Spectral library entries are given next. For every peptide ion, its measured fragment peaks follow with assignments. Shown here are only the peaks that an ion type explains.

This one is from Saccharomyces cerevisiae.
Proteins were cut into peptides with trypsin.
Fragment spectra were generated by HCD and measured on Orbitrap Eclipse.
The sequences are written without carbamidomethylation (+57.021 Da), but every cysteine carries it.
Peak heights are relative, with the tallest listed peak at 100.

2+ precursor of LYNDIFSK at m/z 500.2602
234.14	16	y2
249.16	70	a2
343.16	18	int NDI
381.21	26	y3
494.29	17	y4
609.32	12	y5
723.37	100	y6
886.43	53	y7
Certainty: secure, 99%

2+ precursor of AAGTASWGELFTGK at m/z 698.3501
283.14	24	b4-H2O
305.18	27	y3
452.25	31	y4
751.40	84	y7
937.48	61	y8
1024.51	100	y9
1095.54	67	y10
1253.61	30	y12
Certainty: secure, 99%

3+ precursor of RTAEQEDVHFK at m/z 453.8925
285.14	18	b5-NH3++
294.18	23	y2
301.20	17	a3
329.19	100	b3
352.16	24	int DVH
430.24	19	a4
431.24	47	y3
458.23	96	b4
530.31	29	y4
586.29	31	b5
645.33	41	y5
830.37	18	b7
Certainty: secure, 99%

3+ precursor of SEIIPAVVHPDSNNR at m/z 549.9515
189.09	25	a2
217.08	43	b2
268.16	29	int PAV
330.17	24	b3
490.23	18	y4
603.30	100	y11++
702.32	61	y6
839.37	32	y7
938.46	13	y8
Certainty: secure, 99%

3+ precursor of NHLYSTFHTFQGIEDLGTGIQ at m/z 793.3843
235.08	21	b2-NH3
252.11	58	b2
260.16	25	y2
365.19	46	b3
528.26	19	b4
688.82	22	b11++
717.33	43	b12++
773.87	29	b13++
774.38	38	b13++ isotope
838.39	17	b14++
838.89	25	b14++ isotope
886.91	17	b15-H2O++
887.40	21	b15-NH3++
887.90	25	b15-NH3++ isotope
895.91	100	b15++
952.45	27	b16++
980.97	20	b17++
1022.48	20	b18-H2O++
1022.98	32	b18-NH3++
1050.99	26	b19-H2O++
1376.64	16	b11
Certainty: secure, 99%